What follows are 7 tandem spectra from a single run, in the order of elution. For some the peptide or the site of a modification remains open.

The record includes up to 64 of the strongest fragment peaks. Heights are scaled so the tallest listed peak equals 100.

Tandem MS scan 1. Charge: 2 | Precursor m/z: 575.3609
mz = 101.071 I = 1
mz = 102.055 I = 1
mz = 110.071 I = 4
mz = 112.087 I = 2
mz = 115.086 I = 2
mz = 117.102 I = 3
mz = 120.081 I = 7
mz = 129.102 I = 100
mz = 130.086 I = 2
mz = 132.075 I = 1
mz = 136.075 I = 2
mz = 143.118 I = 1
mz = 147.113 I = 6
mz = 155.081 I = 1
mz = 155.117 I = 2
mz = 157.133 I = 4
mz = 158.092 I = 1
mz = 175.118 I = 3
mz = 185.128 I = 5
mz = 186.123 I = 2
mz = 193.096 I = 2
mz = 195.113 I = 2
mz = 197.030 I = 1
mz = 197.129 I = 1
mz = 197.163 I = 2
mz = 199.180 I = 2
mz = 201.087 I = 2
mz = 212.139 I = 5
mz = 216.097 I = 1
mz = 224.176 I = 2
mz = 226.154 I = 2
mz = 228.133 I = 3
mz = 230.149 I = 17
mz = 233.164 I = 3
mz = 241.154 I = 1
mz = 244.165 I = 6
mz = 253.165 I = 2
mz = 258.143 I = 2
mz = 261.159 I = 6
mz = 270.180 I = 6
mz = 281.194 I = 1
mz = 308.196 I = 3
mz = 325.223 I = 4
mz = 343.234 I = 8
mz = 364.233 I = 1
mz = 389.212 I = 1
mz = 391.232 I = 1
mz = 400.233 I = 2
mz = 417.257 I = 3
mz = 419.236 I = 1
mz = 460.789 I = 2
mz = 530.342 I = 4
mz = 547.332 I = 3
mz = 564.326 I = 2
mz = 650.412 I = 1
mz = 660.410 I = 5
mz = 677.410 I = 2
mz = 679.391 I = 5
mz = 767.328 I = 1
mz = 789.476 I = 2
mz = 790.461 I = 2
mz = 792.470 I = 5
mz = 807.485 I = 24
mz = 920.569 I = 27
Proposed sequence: TKIFIRFPK (99%)
PTMs: none
Cleavages seen: 7 of 8
Species: Mus musculus
Marked peaks: 147.113 is y1; 244.165 is y2; 391.232 is y3; 547.332 is y4; 660.410 is y5; 807.485 is y6; 920.569 is y7; 460.789 is y7^2+; 230.149 is b2; 343.234 is b3; 129.102 is y1-18; 130.086 is y1-17; 226.154 is y2-18; 790.461 is y6-17; 212.139 is b2-18; 325.223 is b3-18; 417.257 is int FIR; 530.342 is int IFIR; 564.326 is int FIRF; 112.087 is imm R-17; 120.081 is imm F

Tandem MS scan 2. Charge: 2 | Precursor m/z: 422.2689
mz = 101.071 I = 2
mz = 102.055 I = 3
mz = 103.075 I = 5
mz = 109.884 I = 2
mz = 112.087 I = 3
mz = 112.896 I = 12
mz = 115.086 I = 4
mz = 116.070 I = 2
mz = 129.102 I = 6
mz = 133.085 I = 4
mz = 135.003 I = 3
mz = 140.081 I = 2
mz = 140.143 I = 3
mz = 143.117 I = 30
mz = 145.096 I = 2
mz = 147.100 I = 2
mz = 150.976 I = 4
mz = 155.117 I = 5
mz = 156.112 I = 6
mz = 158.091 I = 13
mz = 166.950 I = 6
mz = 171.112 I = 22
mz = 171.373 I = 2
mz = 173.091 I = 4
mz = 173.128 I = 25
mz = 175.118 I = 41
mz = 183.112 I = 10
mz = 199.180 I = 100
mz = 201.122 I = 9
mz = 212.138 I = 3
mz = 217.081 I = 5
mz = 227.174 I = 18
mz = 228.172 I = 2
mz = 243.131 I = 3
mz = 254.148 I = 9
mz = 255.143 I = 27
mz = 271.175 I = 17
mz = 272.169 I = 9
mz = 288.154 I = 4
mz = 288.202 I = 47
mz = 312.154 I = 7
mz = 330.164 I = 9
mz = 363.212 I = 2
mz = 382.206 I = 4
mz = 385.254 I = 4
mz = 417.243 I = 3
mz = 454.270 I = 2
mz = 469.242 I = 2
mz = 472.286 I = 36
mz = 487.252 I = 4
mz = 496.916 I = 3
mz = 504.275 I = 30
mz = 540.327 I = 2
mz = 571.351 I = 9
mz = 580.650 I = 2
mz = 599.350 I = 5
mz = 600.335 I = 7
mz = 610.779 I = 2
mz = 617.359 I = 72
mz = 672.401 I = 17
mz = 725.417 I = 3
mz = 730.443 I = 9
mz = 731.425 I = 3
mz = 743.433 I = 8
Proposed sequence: LIISELR (95%)
PTMs: none
Cleavages seen: 6 of 6
Marked peaks: 175.118 is y1; 288.202 is y2; 417.243 is y3; 504.275 is y4; 617.359 is y5; 730.443 is y6; 227.174 is b2; 158.091 is y1-17; 271.175 is y2-17; 487.252 is y4-17; 599.350 is y5-18; 600.335 is y5-17; 199.180 is a2; 173.128 is int IS-28; 183.112 is int IS-18; 201.122 is int IS; 217.081 is int SE; 243.131 is int EL; 312.154 is int ISE-18; 330.164 is int ISE; 102.055 is imm E; 112.087 is imm R-17

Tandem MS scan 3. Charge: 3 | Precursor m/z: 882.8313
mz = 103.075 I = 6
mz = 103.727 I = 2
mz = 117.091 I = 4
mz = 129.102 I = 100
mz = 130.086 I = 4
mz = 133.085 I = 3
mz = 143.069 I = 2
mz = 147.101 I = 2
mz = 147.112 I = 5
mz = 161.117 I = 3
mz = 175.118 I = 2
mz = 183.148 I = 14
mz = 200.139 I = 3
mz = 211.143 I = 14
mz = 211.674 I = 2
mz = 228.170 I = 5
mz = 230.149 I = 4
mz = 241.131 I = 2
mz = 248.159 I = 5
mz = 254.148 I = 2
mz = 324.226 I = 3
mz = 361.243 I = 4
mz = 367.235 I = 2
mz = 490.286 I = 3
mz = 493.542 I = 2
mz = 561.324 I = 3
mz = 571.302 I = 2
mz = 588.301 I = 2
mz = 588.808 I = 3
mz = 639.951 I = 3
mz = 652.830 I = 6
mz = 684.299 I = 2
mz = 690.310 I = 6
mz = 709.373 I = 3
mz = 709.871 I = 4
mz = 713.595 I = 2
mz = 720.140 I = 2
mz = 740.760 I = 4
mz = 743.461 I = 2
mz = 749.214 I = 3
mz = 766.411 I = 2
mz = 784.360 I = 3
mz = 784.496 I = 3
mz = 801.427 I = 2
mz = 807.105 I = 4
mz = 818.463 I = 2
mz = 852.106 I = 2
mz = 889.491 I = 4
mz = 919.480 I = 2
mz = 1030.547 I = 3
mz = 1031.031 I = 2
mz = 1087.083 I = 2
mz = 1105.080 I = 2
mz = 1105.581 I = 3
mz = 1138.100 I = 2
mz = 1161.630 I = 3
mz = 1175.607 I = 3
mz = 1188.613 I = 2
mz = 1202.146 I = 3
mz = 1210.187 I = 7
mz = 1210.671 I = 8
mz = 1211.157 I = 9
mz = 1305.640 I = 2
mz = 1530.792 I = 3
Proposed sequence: VKPLLNSIRHEDELLAKEAELTK (99%)
PTMs: none
Cleavages seen: 11 of 22
Species: Mus musculus
Marked peaks: 147.112 is y1; 248.159 is y2; 361.243 is y3; 490.286 is y4; 561.324 is y5; 818.463 is y7; 889.491 is y8; 1105.080 is y19^2+; 1161.630 is y20^2+; 807.105 is y21^3+; 228.170 is b2; 766.411 is b13^2+; 129.102 is y1-18; 130.086 is y1-17; 230.149 is y2-18; 801.427 is y7-17; 211.143 is b2-17; 324.226 is int PLL; 1105.581 is y19^2+ isotope

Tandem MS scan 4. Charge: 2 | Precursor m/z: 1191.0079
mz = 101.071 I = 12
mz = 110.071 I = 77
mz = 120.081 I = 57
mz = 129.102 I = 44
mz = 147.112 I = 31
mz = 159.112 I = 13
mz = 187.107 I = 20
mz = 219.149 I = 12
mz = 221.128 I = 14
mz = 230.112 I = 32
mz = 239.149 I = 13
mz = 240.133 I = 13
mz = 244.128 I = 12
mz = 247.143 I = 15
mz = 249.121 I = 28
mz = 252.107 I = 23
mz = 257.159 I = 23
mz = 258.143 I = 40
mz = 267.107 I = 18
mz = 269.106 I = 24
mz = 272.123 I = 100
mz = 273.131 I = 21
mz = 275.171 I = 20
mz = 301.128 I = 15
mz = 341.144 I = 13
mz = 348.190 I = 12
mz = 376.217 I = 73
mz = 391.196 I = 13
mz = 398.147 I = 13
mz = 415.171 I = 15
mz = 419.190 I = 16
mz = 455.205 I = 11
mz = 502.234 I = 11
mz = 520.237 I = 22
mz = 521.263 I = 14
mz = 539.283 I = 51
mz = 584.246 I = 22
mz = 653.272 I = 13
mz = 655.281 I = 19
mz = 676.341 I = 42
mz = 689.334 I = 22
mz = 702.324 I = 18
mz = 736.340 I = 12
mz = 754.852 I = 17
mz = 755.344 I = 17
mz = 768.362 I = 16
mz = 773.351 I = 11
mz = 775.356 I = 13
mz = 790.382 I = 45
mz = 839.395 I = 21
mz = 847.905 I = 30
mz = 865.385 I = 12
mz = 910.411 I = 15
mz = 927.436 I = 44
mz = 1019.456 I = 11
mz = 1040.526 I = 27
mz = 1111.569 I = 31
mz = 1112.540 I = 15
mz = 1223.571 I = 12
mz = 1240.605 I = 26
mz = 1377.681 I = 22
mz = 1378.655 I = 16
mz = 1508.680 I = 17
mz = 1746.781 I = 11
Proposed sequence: unidentified

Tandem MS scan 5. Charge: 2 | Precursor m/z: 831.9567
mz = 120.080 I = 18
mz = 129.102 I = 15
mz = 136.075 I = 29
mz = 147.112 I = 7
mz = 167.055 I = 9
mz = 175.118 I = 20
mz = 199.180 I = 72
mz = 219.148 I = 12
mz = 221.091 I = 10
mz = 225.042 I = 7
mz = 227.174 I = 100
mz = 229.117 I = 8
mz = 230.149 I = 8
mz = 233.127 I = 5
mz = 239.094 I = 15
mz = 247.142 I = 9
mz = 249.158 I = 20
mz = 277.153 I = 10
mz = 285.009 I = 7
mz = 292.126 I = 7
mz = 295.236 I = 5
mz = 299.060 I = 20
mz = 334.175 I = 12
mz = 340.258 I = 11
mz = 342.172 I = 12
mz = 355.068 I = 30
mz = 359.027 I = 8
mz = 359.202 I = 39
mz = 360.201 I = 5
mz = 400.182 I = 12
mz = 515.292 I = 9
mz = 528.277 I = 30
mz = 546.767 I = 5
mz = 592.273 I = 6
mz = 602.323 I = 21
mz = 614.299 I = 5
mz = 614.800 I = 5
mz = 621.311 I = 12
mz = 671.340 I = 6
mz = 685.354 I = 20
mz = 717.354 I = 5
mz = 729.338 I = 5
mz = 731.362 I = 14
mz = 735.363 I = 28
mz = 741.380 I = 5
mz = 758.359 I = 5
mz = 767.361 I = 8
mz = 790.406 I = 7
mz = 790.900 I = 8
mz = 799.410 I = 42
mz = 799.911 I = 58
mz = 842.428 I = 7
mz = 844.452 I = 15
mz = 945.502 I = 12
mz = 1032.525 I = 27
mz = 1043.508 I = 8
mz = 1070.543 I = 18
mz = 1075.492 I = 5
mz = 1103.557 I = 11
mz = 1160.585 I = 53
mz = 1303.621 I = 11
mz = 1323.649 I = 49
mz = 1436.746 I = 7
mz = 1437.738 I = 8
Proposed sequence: no peptide assigned

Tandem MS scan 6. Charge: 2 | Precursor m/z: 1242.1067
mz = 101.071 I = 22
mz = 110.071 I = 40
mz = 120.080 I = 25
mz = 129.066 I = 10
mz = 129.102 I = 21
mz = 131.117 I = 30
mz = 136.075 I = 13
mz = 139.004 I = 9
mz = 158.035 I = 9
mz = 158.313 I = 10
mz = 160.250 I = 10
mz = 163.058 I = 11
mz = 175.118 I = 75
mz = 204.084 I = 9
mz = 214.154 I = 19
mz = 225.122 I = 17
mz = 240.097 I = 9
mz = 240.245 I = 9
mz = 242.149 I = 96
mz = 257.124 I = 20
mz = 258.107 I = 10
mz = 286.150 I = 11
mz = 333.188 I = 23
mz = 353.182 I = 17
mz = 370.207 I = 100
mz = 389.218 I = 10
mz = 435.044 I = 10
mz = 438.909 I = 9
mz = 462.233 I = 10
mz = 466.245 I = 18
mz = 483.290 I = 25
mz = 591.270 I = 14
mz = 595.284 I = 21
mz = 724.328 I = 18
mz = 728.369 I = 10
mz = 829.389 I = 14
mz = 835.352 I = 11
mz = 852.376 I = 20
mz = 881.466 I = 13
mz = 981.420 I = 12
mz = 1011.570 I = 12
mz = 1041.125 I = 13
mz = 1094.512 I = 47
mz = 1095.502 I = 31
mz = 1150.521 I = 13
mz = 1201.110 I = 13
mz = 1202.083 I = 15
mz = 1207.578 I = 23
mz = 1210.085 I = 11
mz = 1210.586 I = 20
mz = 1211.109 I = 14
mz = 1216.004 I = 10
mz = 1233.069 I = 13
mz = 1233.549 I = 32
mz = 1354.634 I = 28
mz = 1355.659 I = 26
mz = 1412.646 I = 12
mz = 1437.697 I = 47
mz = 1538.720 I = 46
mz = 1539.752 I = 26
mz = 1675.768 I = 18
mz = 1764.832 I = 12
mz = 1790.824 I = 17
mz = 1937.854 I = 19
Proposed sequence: LQQLFNHTM[Oxidation]FILEQEEYQR (99%)
PTMs: oxidation on M9
Cleavages seen: 12 of 18
Marked peaks: 175.118 is y1; 466.245 is y3; 595.284 is y4; 724.328 is y5; 852.376 is y6; 981.420 is y7; 1094.512 is y8; 1207.578 is y9; 242.149 is b2; 370.207 is b3; 483.290 is b4; 881.466 is b7; 286.150 is y2-17; 835.352 is y6-17; 1437.697 is y11-64; 225.122 is b2-17; 353.182 is b3-17; 214.154 is a2; 240.097 is int EQ-18; 257.124 is int QQ; 258.107 is int EQ; 389.218 is int QLF; 101.071 is imm Q; 110.071 is imm H; 120.080 is imm F; 136.075 is imm Y

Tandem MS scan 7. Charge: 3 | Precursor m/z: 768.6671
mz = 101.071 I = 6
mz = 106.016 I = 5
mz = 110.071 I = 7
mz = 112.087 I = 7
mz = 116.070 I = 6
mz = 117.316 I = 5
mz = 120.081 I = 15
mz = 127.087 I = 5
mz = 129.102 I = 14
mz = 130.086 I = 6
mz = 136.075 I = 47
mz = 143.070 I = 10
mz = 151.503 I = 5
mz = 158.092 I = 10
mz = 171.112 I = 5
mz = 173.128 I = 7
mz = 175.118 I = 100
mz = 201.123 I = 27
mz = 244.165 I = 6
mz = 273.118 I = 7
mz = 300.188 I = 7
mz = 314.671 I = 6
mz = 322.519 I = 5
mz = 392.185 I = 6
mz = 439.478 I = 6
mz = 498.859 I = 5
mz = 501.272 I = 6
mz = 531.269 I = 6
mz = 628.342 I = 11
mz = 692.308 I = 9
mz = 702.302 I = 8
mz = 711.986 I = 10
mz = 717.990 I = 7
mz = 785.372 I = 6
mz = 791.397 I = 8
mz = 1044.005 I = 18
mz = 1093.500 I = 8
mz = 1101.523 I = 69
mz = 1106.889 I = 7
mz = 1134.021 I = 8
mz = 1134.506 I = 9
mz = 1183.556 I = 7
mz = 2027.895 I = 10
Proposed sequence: unassigned

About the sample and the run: Organism(s): Mus musculus. Proteins were digested with trypsin. Fragment spectra were generated by HCD and measured on Q Exactive HF.